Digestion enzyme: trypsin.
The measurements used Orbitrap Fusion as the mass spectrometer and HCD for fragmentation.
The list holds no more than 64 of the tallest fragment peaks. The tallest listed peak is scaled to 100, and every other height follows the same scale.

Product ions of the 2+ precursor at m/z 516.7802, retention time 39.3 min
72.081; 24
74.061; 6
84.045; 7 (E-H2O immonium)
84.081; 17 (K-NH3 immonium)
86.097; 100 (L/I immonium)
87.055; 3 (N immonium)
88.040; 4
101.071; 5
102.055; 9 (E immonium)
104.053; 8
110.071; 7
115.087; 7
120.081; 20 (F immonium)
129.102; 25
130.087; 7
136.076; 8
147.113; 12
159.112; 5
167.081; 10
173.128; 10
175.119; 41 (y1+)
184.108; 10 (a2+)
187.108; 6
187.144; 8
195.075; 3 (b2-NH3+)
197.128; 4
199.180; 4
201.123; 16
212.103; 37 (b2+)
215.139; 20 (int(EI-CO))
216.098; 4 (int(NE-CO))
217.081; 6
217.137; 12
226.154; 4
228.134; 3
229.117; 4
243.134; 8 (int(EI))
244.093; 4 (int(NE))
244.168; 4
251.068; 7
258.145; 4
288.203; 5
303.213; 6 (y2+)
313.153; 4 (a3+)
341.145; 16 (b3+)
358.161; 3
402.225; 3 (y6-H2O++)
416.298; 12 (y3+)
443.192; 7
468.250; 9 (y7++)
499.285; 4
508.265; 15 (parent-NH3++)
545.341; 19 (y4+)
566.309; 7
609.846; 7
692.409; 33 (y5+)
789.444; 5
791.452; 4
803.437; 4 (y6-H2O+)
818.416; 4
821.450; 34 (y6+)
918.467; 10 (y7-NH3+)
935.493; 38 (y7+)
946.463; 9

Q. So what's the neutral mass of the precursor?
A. 1031.546 Da, calculated as (m/z − 1.00728) × 2.

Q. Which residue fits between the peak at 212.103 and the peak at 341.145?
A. A difference of 129.042 is observed; it matches glutamate (E), residue mass 129.043.

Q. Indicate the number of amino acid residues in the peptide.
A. It contains 8 residues.

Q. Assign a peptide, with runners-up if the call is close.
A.
* PNEFEIKR	0.99

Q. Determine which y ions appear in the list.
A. y1, y2, y3, y4, y5, y6 and y7.

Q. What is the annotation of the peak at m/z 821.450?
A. The identity of the m/z 821.450 peak is y6+: the last 6 residues (EFEIKR), charge 1+.

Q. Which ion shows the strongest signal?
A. Assignment for m/z 86.097: L/I immonium, i.e. the immonium ion of leucine or isoleucine.

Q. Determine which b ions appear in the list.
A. b2 and b3.